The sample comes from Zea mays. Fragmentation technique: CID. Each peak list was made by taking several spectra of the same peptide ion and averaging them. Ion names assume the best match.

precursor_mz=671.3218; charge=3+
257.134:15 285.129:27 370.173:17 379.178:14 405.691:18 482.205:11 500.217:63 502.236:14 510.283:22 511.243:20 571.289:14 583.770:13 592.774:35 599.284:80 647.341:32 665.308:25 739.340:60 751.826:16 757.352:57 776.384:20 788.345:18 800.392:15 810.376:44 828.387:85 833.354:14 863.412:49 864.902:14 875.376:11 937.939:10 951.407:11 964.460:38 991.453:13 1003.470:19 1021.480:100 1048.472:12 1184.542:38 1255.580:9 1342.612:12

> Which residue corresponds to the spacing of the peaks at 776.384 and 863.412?
The residue mass of serine (S) is 87.032, which matches the gap of 87.028.

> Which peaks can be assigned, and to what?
{"257.13": "a2", "285.13": "b2", "370.17": "b7-H2O++", "379.18": "b7++", "405.69": "b8-H2O++", "482.21": "b4-H2O", "500.22": "b4", "502.24": "y9-H2O++", "510.28": "y4", "511.24": "y9++", "571.29": "a5", "583.77": "y10-H2O++", "592.77": "y10++", "599.28": "b5", "647.34": "y5", "665.31": "parent-H2O+++", "739.34": "b7-H2O", "751.83": "b14++", "757.35": "b7", "776.38": "y6", "800.39": "a8", "810.38": "b8-H2O", "828.39": "b8", "833.35": "b15++", "863.41": "y7", "937.94": "y17++", "964.46": "y8", "991.45": "b9", "1003.47": "y9-H2O", "1021.48": "y9", "1048.47": "b10", "1184.54": "y10", "1255.58": "y11", "1342.61": "y12"}

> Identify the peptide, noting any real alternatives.
1. HFSQVASAYGTSEHYLSK, near certain, 99%